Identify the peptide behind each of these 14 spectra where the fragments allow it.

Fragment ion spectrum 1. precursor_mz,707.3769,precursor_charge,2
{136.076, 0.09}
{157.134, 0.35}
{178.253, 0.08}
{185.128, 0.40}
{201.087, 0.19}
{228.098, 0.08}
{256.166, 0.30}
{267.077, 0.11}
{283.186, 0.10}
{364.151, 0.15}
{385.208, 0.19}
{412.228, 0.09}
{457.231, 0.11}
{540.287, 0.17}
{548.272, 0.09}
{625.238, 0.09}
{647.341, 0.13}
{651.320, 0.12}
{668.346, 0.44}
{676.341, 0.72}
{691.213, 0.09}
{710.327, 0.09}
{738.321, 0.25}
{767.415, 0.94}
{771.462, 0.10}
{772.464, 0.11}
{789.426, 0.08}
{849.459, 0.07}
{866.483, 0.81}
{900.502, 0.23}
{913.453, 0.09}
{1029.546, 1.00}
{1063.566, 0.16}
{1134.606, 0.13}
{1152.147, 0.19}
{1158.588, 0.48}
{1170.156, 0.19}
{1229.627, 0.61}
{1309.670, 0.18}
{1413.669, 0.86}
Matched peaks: Y immonium 136.076, a2 157.134, b2 185.128, internal-AE 201.087, b3 256.166, y3 283.186, internal-AEY 364.151, b4 385.208, y4 412.228, y5 540.287, b5 548.272, b6 647.341, y6-NH3 651.320, y6 668.346, y7 767.415, y8-NH3 849.459, y8 866.483, y9 1029.546, y10 1158.588, y11 1229.627
Putative peptide: ALAEYVVQQEGAK[Label:13C(6)15N(2)]
Estimated confidence: firm
Explained intensity: 63%; Measured neutral mass: 1412.739 Da

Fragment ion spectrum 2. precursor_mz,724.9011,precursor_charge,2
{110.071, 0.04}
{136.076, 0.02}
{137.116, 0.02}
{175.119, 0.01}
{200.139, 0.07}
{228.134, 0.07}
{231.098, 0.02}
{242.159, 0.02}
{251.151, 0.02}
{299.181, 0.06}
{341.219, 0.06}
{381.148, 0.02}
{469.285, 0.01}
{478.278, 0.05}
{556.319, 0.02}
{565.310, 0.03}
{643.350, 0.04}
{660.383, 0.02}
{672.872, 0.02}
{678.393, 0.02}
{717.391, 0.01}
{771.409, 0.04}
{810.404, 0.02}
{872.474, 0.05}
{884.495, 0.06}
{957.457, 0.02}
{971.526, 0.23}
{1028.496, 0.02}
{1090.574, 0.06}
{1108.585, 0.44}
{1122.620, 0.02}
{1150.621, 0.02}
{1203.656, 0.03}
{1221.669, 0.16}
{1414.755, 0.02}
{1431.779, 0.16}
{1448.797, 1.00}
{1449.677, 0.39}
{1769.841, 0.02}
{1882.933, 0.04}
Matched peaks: H immonium 110.071, y1-H2O 137.116, a2 200.139, b2 228.134, y2 242.159, internal-LH 251.151, y3 299.181, b3 341.219, y5 469.285, b4 478.278, y6 556.319, b5 565.310, y7 643.350, b6-H2O 660.383, b6 678.393, y8 771.409, y9 884.495, y10 971.526, y11-H2O 1090.574, y11 1108.585, a11 1122.620, b11 1150.621, y12-H2O 1203.656, y12 1221.669, prec 1448.797
Putative peptide: NLLHSLQSSGIGSK[Label:13C(6)15N(2)]
Estimated confidence: firm
Explained intensity: 75%; Measured neutral mass: 1447.788 Da

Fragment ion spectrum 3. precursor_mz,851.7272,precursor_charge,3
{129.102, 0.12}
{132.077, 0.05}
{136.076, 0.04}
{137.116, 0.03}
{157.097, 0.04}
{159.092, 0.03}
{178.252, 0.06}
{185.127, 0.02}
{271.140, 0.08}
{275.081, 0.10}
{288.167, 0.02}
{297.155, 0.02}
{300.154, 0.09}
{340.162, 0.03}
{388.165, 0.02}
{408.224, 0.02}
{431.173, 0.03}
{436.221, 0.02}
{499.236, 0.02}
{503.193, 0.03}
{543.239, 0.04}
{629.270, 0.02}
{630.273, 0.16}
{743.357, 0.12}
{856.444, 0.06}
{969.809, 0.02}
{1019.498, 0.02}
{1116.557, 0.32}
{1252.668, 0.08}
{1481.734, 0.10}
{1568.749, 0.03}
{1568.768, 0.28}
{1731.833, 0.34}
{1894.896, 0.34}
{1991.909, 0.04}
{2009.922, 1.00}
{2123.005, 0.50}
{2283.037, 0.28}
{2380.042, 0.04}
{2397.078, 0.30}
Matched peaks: a2 129.102, Y immonium 136.076, b2 157.097, y1 185.127, b3 271.140, internal-NC[Carbamidomethyl] 275.081, y2 300.154, internal-NC[Carbamidomethyl]I 388.165, b4 431.173, internal-NC[Carbamidomethyl]ID 503.193, y5 543.239, y6 630.273, y7 743.357, y8 856.444, y9 1019.498, y10 1116.557, y11 1252.668, y14 1481.734, y15 1568.768, y16 1731.833, y17 1894.896, y18-H2O 1991.909, y18 2009.922, y19 2123.005, y20 2283.037, y21-NH3 2380.042, y21 2397.078
Putative peptide: GVNC[Carbamidomethyl]IDYYSGGDK[Label:13C(6)15N(2)]PYLISGADDR[Label:13C(6)15N(4)]
Estimated confidence: firm
Explained intensity: 92%; Measured neutral mass: 2552.160 Da

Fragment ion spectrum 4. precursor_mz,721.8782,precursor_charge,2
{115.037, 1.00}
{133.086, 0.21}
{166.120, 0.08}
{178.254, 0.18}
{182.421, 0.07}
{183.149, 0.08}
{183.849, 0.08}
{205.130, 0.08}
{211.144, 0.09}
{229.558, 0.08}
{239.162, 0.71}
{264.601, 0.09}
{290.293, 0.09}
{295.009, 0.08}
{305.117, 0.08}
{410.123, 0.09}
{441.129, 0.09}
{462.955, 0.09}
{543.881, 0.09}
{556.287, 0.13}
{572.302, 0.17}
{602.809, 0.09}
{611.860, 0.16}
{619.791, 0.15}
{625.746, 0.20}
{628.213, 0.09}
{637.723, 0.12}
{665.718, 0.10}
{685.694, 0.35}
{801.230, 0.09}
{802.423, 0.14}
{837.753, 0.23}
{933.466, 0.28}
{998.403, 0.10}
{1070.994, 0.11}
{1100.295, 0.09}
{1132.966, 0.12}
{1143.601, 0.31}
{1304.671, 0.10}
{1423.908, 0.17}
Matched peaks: y4 556.287, y9++ 572.302, y6 802.423, y7 933.466, y9 1143.601
Putative peptide: EGLPLMVFANWR[Label:13C(6)15N(4)]
Estimated confidence: fair
Measured neutral mass: 1441.742 Da

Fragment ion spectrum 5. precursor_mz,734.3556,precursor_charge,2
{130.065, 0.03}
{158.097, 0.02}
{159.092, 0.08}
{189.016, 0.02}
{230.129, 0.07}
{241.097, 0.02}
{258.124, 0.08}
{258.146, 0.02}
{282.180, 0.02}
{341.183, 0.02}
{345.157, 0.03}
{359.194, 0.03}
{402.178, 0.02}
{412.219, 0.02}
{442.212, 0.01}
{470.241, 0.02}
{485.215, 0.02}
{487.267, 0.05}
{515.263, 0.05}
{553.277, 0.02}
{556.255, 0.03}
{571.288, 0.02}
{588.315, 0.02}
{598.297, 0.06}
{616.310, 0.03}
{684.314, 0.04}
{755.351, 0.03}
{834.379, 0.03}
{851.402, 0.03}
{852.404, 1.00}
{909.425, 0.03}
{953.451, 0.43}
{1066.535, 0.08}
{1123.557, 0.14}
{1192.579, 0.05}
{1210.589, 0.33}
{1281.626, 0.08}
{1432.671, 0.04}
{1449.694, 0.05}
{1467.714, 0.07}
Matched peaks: W immonium 159.092, a2 230.129, b2 258.124, internal-SGL 258.146, y2 282.180, b3 345.157, internal-SGLT 359.194, b4 402.178, y3 442.212, a5 487.267, b5 515.263, y10-H2O++ 553.277, y4 556.255, a6 588.315, b6-H2O 598.297, b6 616.310, y5 684.314, y6 755.351, y7 852.404, y8 953.451, y9 1066.535, y10 1123.557, y11-H2O 1192.579, y11 1210.589, y12 1281.626, prec 1467.714
Putative peptide: WASGLTPAQNC[Carbamidomethyl]PR[Label:13C(6)15N(4)]
Estimated confidence: firm
Explained intensity: 89%; Measured neutral mass: 1466.697 Da

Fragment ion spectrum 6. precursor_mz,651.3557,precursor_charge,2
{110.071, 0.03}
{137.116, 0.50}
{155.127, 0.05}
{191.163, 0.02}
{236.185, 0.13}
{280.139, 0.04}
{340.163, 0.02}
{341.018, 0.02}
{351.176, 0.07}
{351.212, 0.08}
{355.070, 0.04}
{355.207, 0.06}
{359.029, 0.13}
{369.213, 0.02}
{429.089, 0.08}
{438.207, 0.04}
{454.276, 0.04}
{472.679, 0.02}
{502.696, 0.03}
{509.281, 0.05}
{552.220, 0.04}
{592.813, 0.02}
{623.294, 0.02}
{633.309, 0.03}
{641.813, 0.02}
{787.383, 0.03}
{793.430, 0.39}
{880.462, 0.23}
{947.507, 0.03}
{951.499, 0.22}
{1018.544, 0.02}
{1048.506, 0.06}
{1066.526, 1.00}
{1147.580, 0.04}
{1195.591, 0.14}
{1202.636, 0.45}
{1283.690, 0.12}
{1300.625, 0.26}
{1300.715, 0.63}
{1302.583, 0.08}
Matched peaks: y1-H2O 137.116, y1 155.127, b2 236.185, internal-PNQ 340.163, b3 351.212, y3 355.207, y4 454.276, b5 509.281, y11-H2O++ 592.813, y7 793.430, y8 880.462, b9 947.507, y9 951.499, b10 1018.544, y10-H2O 1048.506, y10 1066.526, b11 1147.580, y11 1202.636
Putative peptide: VK[Label:13C(6)15N(2)]DASPNQVAEK[Label:13C(6)15N(2)]
Estimated confidence: firm
Explained intensity: 64%; Measured neutral mass: 1300.697 Da

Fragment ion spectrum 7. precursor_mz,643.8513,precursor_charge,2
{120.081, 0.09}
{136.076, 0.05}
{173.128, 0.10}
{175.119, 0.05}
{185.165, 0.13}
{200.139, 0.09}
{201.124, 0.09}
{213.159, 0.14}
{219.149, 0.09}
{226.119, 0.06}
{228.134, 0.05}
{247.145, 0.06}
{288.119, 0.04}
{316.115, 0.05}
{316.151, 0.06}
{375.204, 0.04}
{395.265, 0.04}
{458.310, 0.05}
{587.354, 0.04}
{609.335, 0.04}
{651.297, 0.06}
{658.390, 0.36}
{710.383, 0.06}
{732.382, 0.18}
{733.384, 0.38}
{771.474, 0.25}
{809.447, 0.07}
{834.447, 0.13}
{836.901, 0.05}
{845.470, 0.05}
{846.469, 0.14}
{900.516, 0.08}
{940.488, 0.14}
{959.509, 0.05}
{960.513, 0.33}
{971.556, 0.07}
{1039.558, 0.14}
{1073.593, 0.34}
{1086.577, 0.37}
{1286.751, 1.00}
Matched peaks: none made
Putative peptide: no reliable match
Measured neutral mass: 1285.688 Da

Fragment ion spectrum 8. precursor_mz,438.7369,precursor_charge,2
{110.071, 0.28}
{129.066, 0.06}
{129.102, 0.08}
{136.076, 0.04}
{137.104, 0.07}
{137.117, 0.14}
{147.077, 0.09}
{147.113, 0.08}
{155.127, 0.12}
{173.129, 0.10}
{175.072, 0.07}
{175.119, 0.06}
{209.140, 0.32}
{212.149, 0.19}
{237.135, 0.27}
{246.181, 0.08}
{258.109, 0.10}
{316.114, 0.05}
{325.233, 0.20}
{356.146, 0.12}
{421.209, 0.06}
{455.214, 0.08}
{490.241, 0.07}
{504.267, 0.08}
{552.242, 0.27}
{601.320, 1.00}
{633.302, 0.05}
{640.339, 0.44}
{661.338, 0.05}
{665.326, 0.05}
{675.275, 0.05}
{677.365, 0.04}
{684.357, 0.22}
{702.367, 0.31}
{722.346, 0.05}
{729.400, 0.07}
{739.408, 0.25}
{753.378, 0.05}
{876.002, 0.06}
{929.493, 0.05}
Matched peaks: H immonium 110.071, y1-H2O 137.117, y1 155.127, a2 209.140, y2 212.149, b2 237.135, internal-AED 316.114, y3 325.233, b5 552.242, y6 640.339, b6 665.326, b7 722.346, y7 739.408
Putative peptide: HVAEDLGK[Label:13C(6)15N(2)]
Estimated confidence: firm
Explained intensity: 45%; Measured neutral mass: 875.459 Da

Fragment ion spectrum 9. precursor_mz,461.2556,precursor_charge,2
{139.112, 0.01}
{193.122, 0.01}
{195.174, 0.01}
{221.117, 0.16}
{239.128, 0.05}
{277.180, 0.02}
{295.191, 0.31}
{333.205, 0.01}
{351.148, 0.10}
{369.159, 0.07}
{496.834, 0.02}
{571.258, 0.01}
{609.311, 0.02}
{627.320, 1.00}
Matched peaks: none made
Putative peptide: no reliable match
Measured neutral mass: 920.497 Da

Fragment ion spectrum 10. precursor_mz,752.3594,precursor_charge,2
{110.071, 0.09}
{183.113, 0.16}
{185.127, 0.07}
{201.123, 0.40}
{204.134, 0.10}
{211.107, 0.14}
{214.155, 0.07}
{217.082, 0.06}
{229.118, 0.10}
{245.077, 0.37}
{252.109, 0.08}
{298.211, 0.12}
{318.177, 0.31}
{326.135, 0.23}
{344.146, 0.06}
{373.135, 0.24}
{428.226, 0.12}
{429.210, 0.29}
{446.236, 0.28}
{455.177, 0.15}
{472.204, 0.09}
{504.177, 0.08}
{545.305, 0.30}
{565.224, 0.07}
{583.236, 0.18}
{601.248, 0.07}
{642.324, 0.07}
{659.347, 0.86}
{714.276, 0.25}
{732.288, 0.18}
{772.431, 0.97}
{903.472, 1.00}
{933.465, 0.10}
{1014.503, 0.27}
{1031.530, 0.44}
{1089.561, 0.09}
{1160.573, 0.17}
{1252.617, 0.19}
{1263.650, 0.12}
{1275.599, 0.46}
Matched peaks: none made
Putative peptide: unidentified
Measured neutral mass: 1502.704 Da

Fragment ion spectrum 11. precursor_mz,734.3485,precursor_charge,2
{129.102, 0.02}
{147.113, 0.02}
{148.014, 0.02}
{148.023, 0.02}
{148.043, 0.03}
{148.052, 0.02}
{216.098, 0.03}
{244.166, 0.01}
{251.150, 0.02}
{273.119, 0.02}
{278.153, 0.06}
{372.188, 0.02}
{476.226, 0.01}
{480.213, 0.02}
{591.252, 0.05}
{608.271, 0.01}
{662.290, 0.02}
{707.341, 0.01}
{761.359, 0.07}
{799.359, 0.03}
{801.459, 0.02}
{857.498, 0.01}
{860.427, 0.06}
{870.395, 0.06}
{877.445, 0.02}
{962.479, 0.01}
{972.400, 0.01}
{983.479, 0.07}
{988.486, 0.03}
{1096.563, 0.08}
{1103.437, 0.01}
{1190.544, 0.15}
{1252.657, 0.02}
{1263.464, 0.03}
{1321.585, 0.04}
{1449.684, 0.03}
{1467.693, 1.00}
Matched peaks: y1-H2O 129.102, y1 147.113, y2 278.153, b3 476.226, y4 480.213, b4 591.252, y5 608.271, b5 662.290, y6 707.341, b6 761.359, b7 860.427, y8 877.445, b8 988.486, b10 1190.544, b11 1321.585, prec 1467.693
Putative peptide: [Carbamidomethyl]-RFDDAVVQSDMK
Estimated confidence: tentative
Alternative assignments: RFD[Carbamidomethyl]DAVVQSDMK (speculative)
Measured neutral mass: 1466.682 Da

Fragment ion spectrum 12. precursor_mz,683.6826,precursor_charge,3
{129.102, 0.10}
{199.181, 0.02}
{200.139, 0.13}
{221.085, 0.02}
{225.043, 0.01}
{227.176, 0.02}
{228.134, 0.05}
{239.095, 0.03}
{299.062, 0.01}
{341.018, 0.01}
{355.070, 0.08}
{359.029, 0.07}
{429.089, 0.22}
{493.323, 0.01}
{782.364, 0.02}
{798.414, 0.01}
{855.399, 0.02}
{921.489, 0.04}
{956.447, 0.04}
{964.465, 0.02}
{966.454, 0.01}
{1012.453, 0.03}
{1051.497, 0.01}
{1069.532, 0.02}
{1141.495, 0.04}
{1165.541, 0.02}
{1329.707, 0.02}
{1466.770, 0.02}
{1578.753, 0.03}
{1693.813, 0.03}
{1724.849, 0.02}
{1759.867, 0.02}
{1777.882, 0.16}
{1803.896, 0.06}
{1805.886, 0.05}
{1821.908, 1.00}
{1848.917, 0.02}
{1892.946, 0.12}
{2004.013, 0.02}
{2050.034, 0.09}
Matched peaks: none made
Putative peptide: unknown
Measured neutral mass: 2048.026 Da

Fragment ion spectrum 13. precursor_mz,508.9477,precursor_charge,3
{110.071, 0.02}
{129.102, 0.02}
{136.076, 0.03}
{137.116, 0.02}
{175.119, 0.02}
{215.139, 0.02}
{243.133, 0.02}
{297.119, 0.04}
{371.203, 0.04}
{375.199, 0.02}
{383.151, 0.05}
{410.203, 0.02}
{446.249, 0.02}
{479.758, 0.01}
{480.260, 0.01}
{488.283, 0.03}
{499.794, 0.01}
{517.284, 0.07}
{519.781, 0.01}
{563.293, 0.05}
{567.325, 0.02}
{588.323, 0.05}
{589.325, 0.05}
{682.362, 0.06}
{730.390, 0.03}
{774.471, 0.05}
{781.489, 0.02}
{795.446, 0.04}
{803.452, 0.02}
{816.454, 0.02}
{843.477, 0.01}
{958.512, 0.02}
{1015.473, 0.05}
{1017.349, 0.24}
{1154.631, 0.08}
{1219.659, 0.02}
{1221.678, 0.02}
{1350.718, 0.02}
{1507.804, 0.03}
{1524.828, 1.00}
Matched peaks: H immonium 110.071, Y immonium 136.076, y1 175.119, b3 371.203, y3 375.199, y7++ 479.758, y7++ isotope 480.260, y4 488.283, b5 567.325, y5 682.362, b6 730.390, y6 795.446, b7 843.477, y7 958.512, y9 1154.631, b10 1221.678, b11 1350.718, prec 1524.828
Putative peptide: RVDPVYIH[Carbamidomethyl]LAER
Estimated confidence: good
Explained intensity: 62%; Measured neutral mass: 1523.821 Da

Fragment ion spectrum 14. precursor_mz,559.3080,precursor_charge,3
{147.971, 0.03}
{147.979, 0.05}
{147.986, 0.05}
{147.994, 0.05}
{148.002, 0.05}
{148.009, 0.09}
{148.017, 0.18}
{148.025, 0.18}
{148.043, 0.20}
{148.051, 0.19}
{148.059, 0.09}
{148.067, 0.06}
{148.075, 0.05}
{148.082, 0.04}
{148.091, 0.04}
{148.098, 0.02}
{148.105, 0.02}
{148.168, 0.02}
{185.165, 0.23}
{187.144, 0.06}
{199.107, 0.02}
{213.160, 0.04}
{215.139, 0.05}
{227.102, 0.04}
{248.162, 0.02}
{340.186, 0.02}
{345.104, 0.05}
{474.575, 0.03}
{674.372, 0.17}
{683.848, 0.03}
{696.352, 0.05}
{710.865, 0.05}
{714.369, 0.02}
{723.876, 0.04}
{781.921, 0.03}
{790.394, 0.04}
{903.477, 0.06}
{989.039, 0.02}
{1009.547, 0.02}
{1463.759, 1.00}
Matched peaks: none made
Putative peptide: unidentified
Measured neutral mass: 1674.902 Da

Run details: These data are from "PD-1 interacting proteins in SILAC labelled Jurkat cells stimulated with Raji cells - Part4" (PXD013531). The material is from Homo sapiens. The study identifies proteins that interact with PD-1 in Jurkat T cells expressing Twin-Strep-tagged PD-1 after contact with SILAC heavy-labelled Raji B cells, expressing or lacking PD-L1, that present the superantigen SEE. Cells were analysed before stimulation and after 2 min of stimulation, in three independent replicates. Protease used: trypsin. These spectra were measured on Orbitrap Fusion Lumos. Fragment m/z values are singly charged equivalents where a charge could be assigned, and as recorded otherwise.